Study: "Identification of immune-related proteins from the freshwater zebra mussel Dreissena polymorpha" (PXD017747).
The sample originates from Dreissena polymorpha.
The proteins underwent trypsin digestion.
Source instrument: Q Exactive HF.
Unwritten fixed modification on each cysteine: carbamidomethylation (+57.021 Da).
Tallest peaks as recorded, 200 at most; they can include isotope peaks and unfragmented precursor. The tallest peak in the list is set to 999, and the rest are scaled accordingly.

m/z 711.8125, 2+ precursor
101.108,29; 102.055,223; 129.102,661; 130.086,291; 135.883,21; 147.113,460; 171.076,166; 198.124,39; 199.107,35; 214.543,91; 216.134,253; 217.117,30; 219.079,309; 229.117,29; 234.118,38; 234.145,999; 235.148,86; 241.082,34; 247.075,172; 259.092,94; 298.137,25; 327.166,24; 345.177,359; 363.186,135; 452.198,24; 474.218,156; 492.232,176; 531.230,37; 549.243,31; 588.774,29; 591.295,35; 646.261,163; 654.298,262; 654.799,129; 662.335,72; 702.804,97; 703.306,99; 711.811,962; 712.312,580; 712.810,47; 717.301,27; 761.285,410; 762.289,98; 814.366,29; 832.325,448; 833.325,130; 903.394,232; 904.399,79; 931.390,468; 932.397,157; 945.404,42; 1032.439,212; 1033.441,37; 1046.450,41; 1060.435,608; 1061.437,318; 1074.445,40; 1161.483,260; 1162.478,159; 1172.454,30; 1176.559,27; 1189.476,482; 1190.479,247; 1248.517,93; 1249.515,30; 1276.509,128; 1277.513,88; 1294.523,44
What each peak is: y(1) +K at 147.11, y(2) +S at 234.15, y(3) +E at 363.19, y(4) +E at 492.23, y(5) +V at 591.30, y(6) +A at 662.34, y(11) at 1176.56, y(11)²⁺ at 588.77, y(12)²⁺ +M at 654.30, b(2) +DM at 247.08, b(5) +AGR at 531.23, b(6) +D at 646.26, b(7) +D at 761.29, b(8) +A at 832.33, b(9) +V at 931.39, b(10) +E at 1060.44, b(11) +E at 1189.48, b(12) +S at 1276.51, y(1)-H2O at 129.10, y(1)-NH3 at 130.09, y(2)-H2O at 216.13, y(2)-NH3 at 217.12, y(3)-H2O at 345.18, y(4)-H2O at 474.22, b(11)-NH3 at 1172.45, a(2) at 219.08, a(9) at 903.39, a(10) at 1032.44, a(11) at 1161.48, a(12) at 1248.52, precursor-H2O²⁺ at 702.80, precursor-NH3²⁺ at 703.31, precursor²⁺ at 711.81, int. VE at 229.12, int. EE-H2O at 241.08, int. EE at 259.09, imm(K) at 101.11, imm(E) at 102.06, y(2) 13C at 235.15, y(12)²⁺ 13C at 654.80, precursor²⁺ 13C at 712.31, precursor²⁺ 13C2 at 712.81, b(7) 13C at 762.29, b(8) 13C at 833.33, a(9) 13C at 904.40, b(9) 13C at 932.40, a(10) 13C at 1033.44, b(10) 13C at 1061.44, a(11) 13C at 1162.48, b(11) 13C at 1190.48, a(12) 13C at 1249.52, b(12) 13C at 1277.51
Possible identities: {"DMAGRDDAVEESK": 0.99}
Modifications: none | Chemical formula: C55H91N17O25S | Calculated mass: 1421.6093 Da | Precursor error: +0.8 ppm | Bonds covered: 10 of 12 | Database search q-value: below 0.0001 | Protein's organism: Dreissena polymorpha